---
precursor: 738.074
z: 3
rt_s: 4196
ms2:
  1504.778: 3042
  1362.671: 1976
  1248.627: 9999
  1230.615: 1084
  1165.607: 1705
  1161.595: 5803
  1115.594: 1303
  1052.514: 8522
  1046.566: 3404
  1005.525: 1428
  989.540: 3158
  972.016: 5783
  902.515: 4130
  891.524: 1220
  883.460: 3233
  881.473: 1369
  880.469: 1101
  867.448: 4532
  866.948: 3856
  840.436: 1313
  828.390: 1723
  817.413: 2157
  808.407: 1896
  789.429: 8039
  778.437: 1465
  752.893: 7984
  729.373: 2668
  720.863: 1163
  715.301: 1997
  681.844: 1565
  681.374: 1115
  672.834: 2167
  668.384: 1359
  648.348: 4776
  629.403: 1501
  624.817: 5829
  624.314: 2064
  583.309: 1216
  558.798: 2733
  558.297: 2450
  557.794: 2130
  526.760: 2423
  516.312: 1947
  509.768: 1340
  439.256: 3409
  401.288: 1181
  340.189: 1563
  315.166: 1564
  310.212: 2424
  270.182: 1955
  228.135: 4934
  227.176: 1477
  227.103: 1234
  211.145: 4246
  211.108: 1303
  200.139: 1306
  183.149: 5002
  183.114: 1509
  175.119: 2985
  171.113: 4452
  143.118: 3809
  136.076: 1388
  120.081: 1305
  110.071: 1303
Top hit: GIVPIVEPEILPDGDHDLKR - 0.99
Molecular formula: C99H162N26O31
Theoretical neutral mass: 2211.1899 Da
Intensity explained: 41%
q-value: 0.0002
Cleavage: one end was not made by the enzyme
Peak annotations:
y1+ 175.12
y5+ 668.38
y7+ 840.44
y9+ 1052.51
y9++ 526.76
y10+ 1165.61
y13+ 1504.78
y13++ 752.89
y14++ 817.41
y15++ 866.95
y17++ 972.02
y17+++ 648.35
y18+++ 681.37
b2+ 171.11
b3+ 270.18
y3-NH3++ 200.14
y14-H2O++ 808.41
a2+ 143.12
int IVP 310.21
int PEI 340.19
int PIVE 439.26
H immonium 110.07
y15++ isotope 867.45

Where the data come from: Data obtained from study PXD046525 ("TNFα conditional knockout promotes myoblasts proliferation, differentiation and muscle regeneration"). Sample from Mus musculus. Sample conditions: material: primary myoblasts; genotype: floxed control (Tnf flox); time: 2 days differentiation; extract: cytoplasmic protein fraction. Proteolytic enzyme: trypsin. Spectra were recorded on Orbitrap Exploris 480 using HCD fragmentation.